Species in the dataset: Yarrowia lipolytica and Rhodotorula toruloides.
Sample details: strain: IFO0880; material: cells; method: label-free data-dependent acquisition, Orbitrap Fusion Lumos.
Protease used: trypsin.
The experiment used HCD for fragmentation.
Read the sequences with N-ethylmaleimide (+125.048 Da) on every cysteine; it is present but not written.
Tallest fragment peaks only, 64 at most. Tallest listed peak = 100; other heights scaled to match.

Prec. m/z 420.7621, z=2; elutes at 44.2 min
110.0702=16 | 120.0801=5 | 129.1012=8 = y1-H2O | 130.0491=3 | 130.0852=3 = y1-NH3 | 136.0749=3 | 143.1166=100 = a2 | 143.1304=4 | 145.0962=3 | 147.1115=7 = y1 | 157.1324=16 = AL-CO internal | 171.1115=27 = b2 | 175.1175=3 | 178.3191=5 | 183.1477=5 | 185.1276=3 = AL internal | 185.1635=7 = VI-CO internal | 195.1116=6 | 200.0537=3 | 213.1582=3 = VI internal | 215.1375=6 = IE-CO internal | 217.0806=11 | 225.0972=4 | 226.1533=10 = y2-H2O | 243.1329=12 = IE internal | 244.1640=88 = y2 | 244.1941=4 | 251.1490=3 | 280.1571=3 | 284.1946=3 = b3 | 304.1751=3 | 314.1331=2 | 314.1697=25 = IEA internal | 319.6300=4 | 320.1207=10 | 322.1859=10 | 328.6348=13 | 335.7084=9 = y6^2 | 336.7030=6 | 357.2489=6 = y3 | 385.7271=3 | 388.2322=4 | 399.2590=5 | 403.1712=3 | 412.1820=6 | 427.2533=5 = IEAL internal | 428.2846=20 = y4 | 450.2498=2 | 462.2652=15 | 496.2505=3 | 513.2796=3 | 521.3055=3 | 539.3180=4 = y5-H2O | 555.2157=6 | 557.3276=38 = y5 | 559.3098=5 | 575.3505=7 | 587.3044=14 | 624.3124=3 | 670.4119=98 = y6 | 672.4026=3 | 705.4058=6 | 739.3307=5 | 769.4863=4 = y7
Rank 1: AVIEALPK
Confidence: confident, 99%
PTMs: none
Molecular formula: C39H69N9O11
Error: -2.4 ppm
Share of listed intensity explained: 69%
Bond coverage: 7 of 7